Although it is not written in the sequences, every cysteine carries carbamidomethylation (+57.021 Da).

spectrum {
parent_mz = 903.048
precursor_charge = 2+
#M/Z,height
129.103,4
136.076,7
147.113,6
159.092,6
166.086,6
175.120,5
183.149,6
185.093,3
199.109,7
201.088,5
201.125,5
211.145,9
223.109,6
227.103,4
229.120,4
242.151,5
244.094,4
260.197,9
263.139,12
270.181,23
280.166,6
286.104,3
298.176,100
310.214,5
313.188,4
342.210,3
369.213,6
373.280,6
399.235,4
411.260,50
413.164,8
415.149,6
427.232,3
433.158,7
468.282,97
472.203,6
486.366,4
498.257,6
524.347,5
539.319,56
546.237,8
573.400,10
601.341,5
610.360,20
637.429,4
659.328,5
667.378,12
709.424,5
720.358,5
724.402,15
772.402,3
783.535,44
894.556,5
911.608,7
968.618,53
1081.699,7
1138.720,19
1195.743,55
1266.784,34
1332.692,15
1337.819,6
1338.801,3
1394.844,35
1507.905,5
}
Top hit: (fo)-VAVLGAAGGIGQPLSLLLK 0.90
Modified residues: formylation on the N-terminus; Bond coverage: 15 of 18; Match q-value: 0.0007; Precursor neutral mass: 1804.081 Da; Stretches of unproven order: V1-A2, G11-Q12, P13-L14
Identified fragments: 129.103 y1-H2O | 147.113 y1 | 183.149 int. PL-CO | 199.109 b2 | 201.125 int. LS | 211.145 int. PL | 242.151 int. LGA | 260.197 y2 | 270.181 a3 | 280.166 b3-H2O | 298.176 b3 | 313.188 int. LGAA | 373.280 y3 | 411.260 b4 | 468.282 b5 | 486.366 y4 | 524.347 int. PLSLL | 539.319 b6 | 573.400 y5 | 610.360 b7 | 637.429 int. PLSLLL | 667.378 b8 | 724.402 b9 | 783.535 y7 | 968.618 y9 | 1081.699 y10 | 1138.720 y11 | 1195.743 y12 | 1266.784 y13 | 1337.819 y14 | 1394.844 y15

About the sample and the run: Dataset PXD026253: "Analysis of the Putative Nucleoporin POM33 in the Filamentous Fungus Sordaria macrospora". Sample origin: Sordaria macrospora. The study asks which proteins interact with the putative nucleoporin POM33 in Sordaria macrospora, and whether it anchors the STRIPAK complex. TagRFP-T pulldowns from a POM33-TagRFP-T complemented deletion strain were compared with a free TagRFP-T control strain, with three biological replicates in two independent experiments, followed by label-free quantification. Enzymatic digestion was performed using trypsin. Run on Q Exactive HF. These are deconvoluted peaks, so an ion of higher charge, the precursor included, can appear at its 1+ m/z.